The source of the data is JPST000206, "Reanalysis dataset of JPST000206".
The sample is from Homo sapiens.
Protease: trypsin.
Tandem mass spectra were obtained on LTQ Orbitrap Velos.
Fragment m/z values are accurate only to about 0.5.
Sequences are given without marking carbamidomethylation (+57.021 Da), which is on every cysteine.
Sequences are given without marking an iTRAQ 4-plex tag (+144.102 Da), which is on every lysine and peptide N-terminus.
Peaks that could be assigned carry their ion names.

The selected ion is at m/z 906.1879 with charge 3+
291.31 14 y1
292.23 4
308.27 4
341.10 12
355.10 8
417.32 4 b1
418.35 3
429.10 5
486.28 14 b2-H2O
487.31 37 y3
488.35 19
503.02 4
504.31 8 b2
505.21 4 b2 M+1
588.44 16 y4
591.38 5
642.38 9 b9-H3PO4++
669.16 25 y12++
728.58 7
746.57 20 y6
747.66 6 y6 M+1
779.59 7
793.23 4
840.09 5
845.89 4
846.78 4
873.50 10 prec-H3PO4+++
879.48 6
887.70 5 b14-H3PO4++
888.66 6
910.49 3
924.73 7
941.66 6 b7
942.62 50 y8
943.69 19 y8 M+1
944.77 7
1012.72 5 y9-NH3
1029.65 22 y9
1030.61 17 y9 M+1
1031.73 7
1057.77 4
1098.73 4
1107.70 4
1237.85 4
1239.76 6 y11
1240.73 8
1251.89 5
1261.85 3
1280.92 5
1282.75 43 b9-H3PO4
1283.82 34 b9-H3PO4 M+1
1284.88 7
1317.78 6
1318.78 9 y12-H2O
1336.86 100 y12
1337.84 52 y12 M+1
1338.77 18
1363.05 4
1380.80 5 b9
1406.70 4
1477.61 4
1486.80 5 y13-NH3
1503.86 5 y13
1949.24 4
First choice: KSPSGPVKS[Phospho]PPLSPVGTTPVK, 95%
Monoisotopic mass: 2715.5423 Da; Precursor mass error: -0.2 ppm; Share of listed intensity explained: 72%; From protein: Ashwin (C2orf49, Q9BVC5); Taxon: Homo sapiens; Order not shown by the fragments: P3-V7, P11-L12, P14-V15, G16-T17, P19-V20